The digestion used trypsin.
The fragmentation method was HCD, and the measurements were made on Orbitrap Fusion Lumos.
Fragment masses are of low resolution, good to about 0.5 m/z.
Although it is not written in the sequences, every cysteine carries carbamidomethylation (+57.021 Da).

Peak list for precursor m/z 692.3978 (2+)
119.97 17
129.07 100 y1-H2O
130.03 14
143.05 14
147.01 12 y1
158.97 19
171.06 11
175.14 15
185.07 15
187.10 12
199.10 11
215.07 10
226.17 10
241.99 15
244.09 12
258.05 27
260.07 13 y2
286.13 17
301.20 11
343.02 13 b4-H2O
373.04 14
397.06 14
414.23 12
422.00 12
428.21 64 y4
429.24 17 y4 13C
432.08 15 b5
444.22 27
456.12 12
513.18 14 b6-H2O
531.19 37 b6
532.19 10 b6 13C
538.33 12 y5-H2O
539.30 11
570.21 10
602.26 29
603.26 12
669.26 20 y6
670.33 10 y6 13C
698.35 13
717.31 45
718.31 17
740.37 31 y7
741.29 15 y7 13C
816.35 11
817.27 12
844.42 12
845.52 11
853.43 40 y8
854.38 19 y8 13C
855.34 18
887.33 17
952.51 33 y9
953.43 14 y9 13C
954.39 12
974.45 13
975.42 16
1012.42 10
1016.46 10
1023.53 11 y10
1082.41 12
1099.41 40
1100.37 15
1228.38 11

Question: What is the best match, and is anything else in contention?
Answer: GDTSAVIALQPALK [0.99]

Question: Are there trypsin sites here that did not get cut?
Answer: None were missed.